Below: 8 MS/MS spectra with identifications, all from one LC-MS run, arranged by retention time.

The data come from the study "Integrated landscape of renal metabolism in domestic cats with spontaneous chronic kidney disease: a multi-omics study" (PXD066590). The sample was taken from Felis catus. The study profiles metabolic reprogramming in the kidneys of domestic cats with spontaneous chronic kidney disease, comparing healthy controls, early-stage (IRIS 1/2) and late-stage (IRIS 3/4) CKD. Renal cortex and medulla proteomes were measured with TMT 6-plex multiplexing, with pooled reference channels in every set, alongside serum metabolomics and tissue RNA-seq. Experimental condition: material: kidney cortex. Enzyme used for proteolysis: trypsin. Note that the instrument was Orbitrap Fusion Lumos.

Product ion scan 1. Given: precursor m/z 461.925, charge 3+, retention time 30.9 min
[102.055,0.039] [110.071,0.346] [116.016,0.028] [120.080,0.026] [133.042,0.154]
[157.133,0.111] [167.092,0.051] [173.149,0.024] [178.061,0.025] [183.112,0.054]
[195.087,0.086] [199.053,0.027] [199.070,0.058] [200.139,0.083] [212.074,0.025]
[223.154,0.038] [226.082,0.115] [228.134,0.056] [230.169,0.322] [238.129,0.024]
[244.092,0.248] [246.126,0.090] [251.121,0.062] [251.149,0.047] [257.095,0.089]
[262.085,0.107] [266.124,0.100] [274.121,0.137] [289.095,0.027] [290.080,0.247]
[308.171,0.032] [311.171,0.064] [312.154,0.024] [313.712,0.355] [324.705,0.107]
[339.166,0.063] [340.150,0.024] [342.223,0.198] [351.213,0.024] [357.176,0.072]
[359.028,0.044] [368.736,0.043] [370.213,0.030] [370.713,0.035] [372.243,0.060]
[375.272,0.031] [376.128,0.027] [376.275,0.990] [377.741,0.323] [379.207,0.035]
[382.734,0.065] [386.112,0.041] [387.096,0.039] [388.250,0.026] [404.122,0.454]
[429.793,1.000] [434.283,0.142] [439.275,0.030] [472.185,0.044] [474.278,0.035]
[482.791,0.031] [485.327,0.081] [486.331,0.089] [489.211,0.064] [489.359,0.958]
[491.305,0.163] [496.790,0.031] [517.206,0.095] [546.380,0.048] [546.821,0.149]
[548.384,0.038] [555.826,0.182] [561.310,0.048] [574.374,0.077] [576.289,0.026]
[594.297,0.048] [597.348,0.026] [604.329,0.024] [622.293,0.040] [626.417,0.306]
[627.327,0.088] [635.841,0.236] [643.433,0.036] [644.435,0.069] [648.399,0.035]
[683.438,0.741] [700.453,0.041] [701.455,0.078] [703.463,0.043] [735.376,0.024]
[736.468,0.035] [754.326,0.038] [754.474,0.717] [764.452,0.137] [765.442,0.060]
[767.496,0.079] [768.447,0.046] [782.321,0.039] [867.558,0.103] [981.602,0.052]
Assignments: 376.275: y1 +K(tmt); 489.359: y2 +L; 626.417: y3 +H; 313.712: y3 2+; 683.438: y4 +G; 342.223: y4 2+; 754.474: y5 +A; 377.741: y5 2+; 867.558: y6 +I; 434.283: y6 2+; 981.602: y7 +N; 491.305: y7 2+; 555.826: y8 2+ +E; 635.841: y9 2+ +C(cam); 274.121: b2 +LC(cam); 517.206: b4 +EN; 482.791: y7-NH3 2+; 546.821: y8-H2O 2+; 627.327: y9-NH3 2+; 246.126: a2; 489.211: a4; 167.092: int GH-CO; 195.087: int GH; 200.139: int NI-CO; 223.154: int HL-CO; 226.082: int EN-H2O; 228.134: int NI; 244.092: int EN; 251.149: int HL; 262.085: int C(cam)E-CO; 266.124: int AGH; 290.080: int C(cam)E; 308.171: int GHL; 339.166: int ENI-H2O; 357.176: int ENI; 379.207: int IAGH; 386.112: int C(cam)EN-H2O; 404.122: int C(cam)EN; 102.055: E immonium; 110.071: H immonium; 133.042: C(cam) immonium; 230.169: whole tag
Proposed sequence: LC(cam)ENIAGHLK(tmt) (prob. 99%)
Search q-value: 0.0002

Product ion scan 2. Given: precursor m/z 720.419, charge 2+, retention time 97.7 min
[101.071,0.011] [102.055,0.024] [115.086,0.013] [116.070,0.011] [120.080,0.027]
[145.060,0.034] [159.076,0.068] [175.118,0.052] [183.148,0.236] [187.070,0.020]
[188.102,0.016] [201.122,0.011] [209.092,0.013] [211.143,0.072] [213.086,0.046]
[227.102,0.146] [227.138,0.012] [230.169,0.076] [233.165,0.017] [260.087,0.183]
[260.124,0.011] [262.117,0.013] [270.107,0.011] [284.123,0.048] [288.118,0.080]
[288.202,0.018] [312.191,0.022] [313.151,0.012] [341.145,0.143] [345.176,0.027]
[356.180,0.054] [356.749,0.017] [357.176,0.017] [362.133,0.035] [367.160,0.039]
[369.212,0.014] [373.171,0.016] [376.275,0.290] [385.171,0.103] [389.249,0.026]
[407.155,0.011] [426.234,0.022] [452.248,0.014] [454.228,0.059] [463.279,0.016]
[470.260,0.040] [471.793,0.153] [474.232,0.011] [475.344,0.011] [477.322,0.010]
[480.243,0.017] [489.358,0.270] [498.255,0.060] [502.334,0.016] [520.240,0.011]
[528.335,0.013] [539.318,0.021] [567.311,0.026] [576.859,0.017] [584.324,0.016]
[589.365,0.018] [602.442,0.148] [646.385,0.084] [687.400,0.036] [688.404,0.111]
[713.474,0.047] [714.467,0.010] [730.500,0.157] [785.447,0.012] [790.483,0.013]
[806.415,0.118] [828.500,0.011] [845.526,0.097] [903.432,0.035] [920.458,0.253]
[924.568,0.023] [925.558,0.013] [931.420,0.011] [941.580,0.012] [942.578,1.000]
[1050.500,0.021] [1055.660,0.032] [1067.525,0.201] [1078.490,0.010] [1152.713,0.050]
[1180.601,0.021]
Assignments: 376.275: y1 +K(tmt); 489.358: y2 +L; 602.442: y3 +L; 730.500: y4 +Q; 845.526: y5 +D; 942.578: y6 +P; 471.793: y6 2+; 1055.660: y7 +I; 528.335: y7 2+; 1152.713: y8 +P; 576.859: y8 2+; 159.076: b2 +TG; 288.118: b3 +E; 385.171: b4 +P; 498.255: b5 +I; 713.474: y4-NH3; 828.500: y5-NH3; 924.568: y6-H2O; 925.558: y6-NH3; 463.279: y6-NH3 2+; 270.107: b3-H2O; 367.160: b4-H2O; 480.243: b5-H2O; 260.124: a3; 357.176: a4; 470.260: a5; 183.148: int PI-CO; 187.070: int GE; 209.092: int EP-H2O; 211.143: int PI; 213.086: int PD; 227.102: int EP; 284.123: int GEP; 341.145: int PDQ; 454.228: int IPDQ; 567.311: int PDQLL; 101.071: Q immonium; 102.055: E immonium; 230.169: whole tag
Proposed sequence: TGEPIPDQLLK(tmt) (prob. 99%)
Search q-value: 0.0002; Protein's organism: Felis catus

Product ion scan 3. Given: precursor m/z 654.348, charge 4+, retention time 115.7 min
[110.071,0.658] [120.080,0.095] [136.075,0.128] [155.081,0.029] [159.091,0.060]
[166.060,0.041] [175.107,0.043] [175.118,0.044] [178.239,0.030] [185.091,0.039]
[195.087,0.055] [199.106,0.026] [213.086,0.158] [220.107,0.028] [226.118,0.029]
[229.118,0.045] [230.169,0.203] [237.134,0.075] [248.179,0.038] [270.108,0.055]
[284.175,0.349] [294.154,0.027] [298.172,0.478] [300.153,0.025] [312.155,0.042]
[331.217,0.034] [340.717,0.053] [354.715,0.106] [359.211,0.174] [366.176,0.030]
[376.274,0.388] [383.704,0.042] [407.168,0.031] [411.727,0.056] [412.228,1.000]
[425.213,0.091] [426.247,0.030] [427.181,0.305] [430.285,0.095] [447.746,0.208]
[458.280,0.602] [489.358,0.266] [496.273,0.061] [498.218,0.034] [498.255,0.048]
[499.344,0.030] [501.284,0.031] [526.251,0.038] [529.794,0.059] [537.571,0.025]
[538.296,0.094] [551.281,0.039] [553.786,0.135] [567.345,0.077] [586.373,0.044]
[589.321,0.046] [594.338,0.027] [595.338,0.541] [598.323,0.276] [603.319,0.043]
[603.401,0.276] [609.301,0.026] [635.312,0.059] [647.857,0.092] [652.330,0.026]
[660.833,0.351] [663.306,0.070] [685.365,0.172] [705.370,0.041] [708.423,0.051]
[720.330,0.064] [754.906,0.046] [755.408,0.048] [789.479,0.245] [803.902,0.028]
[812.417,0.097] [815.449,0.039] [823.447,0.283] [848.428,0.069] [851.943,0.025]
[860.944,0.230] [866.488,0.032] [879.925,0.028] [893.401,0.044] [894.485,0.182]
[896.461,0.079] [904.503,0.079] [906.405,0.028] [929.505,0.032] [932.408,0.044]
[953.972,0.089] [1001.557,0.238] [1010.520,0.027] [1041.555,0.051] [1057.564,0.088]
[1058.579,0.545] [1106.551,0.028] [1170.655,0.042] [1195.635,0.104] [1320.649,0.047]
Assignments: 376.274: y1 +K(tmt); 489.358: y2 +L; 603.401: y3 +N; 789.479: y4 +W; 904.503: y5 +D; 1001.557: y6 +P; 501.284: y6 2+; 1058.579: y7 +G; 529.794: y7 2+; 1195.635: y8 +H; 598.323: y8 2+; 647.857: y9 2+ +V; 705.370: y10 2+ +D; 754.906: y11 2+ +V; 812.417: y12 2+ +D; 860.944: y13 2+ +P; 896.461: y14 2+ +A; 953.972: y15 2+ +D; 1010.520: y16 2+ +L; 359.211: b1 +(tmt)-E; 458.280: b2 +V; 595.338: b3 +H; 298.172: b3 2+; 708.423: b4 +L; 354.715: b4 2+; 823.447: b5 +D; 412.228: b5 2+; 894.485: b6 +A; 447.746: b6 2+; 496.273: b7 2+ +P; 553.786: b8 2+ +D; 603.319: b9 2+ +V; 1320.649: b10 +D; 660.833: b10 2+; 609.301: b15 3+; 586.373: y3-NH3; 1041.555: y7-NH3; 589.321: y8-H2O 2+; 803.902: y12-NH3 2+; 851.943: y13-H2O 2+; 331.217: a1; 430.285: a2; 567.345: a3; 866.488: a6; 155.081: int GP; 185.091: int PD-CO; 195.087: int HG; 213.086: int PD; 229.118: int LD; 237.134: int VH; 270.108: int GPD; 294.154: int VHG; 300.153: int LDA; 312.155: int PDV; 366.176: int HLD; 407.168: int HGPD; 427.181: int PDVD; 526.251: int PDVDV; 663.306: int PDVDVH; 110.071: H immonium; 159.091: W immonium; 230.169: whole tag; 755.408: y11 2+ isotope
Proposed sequence: (tmt)-EVHLDAPDVDVHGPDWNLK(tmt) (prob. 99%)
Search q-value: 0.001; Protein's organism: Felis catus

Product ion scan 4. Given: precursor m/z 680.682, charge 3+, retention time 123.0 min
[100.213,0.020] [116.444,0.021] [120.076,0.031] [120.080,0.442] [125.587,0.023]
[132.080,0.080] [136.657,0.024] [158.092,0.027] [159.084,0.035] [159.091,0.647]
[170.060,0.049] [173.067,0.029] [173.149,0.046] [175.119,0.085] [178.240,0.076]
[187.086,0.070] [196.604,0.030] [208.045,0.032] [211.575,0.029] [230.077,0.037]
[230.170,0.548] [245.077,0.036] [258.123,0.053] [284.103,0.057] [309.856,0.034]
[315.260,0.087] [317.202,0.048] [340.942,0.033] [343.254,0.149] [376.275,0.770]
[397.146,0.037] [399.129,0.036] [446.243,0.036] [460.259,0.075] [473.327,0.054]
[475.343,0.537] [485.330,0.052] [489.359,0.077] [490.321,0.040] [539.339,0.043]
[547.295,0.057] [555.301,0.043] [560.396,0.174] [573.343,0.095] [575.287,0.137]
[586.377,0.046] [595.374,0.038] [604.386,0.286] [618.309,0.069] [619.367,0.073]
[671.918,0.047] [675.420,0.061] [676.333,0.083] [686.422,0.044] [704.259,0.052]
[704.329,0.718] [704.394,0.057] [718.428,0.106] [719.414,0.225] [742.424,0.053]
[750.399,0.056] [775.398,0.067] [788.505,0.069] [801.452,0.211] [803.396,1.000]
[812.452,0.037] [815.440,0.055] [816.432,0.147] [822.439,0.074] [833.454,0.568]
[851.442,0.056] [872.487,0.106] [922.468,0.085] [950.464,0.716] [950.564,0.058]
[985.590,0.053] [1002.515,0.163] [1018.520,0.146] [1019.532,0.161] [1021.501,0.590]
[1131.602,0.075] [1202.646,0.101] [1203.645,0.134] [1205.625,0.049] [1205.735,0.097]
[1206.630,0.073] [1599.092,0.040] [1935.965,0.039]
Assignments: 376.275: y1 +K(tmt); 475.343: y2 +V; 604.386: y3 +E; 719.414: y4 +N(deam); 833.454: y5 +N; 1019.532: y6 +W; 317.202: b1 +(tmt)-S; 446.243: b2 +E; 575.287: b3 +E; 704.329: b4 +E; 803.396: b5 +V; 950.464: b6 +F; 1021.501: b7 +A; 586.377: y3-H2O; 815.440: y5-H2O; 816.432: y5-NH3; 1002.515: y6-NH3; 547.295: a3; 676.333: a4; 775.398: a5; 922.468: a6; 230.077: int NN(deam); 245.077: int N(deam)E; 258.123: int AW; 120.080: F immonium; 159.091: W immonium; 230.170: whole tag
Proposed sequence: (tmt)-SEEEVFAWNN(deam)EVK(tmt) (prob. 90%); (tmt)-SEEEVFAWN(deam)NEVK(tmt) (prob. 10%)
The doubt is over which residue is modified.
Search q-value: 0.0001; Protein's organism: Felis catus

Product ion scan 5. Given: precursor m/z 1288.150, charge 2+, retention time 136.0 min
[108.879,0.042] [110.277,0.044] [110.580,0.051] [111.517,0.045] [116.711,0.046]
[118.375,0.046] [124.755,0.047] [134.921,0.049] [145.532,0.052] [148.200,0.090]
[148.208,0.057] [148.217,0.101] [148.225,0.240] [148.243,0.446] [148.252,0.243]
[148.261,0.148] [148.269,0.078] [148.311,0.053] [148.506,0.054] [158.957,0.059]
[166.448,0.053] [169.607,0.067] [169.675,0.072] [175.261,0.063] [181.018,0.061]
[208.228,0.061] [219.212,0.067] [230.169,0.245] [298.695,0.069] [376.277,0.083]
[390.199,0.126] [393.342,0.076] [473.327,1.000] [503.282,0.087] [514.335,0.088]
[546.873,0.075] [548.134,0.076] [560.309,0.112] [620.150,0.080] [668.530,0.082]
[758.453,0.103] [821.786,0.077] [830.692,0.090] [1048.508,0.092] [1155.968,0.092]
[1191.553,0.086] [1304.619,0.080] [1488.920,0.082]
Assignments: 376.277: y1 +K(tmt); 473.327: y2 +P; 758.453: y5 +GID; 390.199: b1 +(tmt)-C(cam); 503.282: b2 +I; 560.309: b3 +G; 1191.553: b10; 1304.619: b11 +I; 230.169: whole tag
Proposed sequence: (tmt)-C(cam)IGVGESDGSIWNPDGIDPK(tmt) isolated at M+1 (prob. 90%)
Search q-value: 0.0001; Protein's organism: Felis catus

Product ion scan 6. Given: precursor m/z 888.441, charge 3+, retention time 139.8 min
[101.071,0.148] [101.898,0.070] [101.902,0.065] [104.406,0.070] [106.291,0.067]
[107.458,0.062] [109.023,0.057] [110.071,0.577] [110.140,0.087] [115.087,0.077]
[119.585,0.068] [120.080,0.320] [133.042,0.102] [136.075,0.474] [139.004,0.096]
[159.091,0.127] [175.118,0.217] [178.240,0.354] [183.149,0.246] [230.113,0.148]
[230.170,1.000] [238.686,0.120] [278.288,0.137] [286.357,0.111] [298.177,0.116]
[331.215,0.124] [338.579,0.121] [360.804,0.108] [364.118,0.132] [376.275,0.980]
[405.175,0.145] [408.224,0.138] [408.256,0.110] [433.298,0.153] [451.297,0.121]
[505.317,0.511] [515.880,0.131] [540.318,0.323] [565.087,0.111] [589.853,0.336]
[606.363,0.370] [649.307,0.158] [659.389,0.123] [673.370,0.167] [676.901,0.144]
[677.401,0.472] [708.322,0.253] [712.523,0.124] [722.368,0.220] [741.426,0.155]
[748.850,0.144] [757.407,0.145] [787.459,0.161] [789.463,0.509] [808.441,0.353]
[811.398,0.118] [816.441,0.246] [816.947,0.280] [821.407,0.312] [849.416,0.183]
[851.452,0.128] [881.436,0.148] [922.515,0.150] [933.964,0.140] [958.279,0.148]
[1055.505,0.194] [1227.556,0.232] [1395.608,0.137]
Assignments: 376.275: y1 +K(tmt); 505.317: y2 +E; 606.363: y3 +T; 677.401: y4 +A; 808.441: y5 +M; 708.322: b4; 821.407: b5 +I; 1055.505: b7 +YA; 1227.556: b9 +N(deam)G; 659.389: y4-H2O; 757.407: b5-CH4SO; 298.177: int PIS; 133.042: C(cam) immonium; 136.075: Y immonium; 230.170: whole tag
Proposed sequence: (tmt)-M(ox)MAEIYAN(deam)GPISC(cam)GIMATEK(tmt) isolated at M+1 (prob. 90%)
Protein's organism: Felis catus

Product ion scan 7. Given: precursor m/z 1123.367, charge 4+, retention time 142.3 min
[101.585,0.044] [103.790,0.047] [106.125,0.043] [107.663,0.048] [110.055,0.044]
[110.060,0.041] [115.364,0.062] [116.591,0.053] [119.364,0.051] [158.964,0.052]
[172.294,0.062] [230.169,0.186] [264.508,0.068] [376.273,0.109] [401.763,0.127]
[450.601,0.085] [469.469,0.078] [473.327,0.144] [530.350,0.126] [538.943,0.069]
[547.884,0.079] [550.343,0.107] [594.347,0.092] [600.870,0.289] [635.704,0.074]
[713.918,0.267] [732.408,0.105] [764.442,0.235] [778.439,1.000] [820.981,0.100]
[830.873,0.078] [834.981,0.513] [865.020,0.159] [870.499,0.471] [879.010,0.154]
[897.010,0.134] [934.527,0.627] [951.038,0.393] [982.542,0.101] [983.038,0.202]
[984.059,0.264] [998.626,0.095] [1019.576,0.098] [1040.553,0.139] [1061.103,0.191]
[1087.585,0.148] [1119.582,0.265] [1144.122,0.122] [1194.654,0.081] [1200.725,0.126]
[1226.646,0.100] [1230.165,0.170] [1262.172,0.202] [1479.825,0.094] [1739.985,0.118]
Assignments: 376.273: y1 +K(tmt); 594.347: y3 +AM(ox); 897.010: y12 2+; 983.038: y14 2+ +GD; 1040.553: y15 2+ +N(deam); 1119.582: y17 2+ +SA; 1226.646: y19 2+ +TI; 1262.172: y20 2+ +A; 401.763: b3 2+ +(tmt)-QSK(tmt); 998.626: b5 +PV; 550.343: b6 2+ +T; 1200.725: b7 +T; 600.870: b7 2+; 713.918: b9 2+ +PE; 778.439: b10 2+ +E; 834.981: b11 2+ +I; 1739.985: b12 +A; 870.499: b12 2+; 934.527: b13 2+ +Q; 984.059: b14 2+ +V; 1019.576: b15 2+ +A; 530.350: y3-CH4SO; 732.408: y5-CH4SO; 865.020: y12-CH4SO 2+; 951.038: y14-CH4SO 2+; 1087.585: y17-CH4SO 2+; 1194.654: y19-CH4SO 2+; 1230.165: y20-CH4SO 2+; 1061.103: b16-H2O 2+; 230.169: whole tag
Proposed sequence: (tmt)-QSK(tmt)PVTTPEEIAQVATISAN(deam)GDK(tmt)EIGNIISDAM(ox)K(tmt) isolated at M+1 (prob. 90%)
Protein's organism: Felis catus

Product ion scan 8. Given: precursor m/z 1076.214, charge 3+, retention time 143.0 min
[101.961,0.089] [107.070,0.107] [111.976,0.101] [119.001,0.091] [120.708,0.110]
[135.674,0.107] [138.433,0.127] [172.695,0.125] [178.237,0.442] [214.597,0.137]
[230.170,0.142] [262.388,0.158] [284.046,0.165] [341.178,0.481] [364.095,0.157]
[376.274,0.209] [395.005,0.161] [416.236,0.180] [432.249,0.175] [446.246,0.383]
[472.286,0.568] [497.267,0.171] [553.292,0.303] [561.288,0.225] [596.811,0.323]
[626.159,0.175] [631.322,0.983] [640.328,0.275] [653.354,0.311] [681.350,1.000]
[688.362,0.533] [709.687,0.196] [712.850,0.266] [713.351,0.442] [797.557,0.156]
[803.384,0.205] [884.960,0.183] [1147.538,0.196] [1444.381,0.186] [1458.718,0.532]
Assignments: 472.286: y4; 688.362: y6 +TD; 803.384: y7 +N(deam); 1147.538: y10 +ALC(cam); 1458.718: y13 +PTI; 416.236: b2 +(tmt)-AD; 553.292: b3 +H; 681.350: b4 +Q; 341.178: b4 2+; 446.246: b6 2+ +PL; 561.288: b8 2+ +TE; 596.811: b9 2+ +A; 640.328: b10 2+ +S; 884.960: b14 2+; 631.322: b10-H2O 2+; 712.850: b11-H2O 2+; 713.351: b11-NH3 2+; 653.354: a4; 230.170: whole tag
Proposed sequence: (tmt)-ADHQPLTEASYVNLPTIALC(cam)N(deam)TDSPLR (prob. 90%)
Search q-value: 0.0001; Protein's organism: Felis catus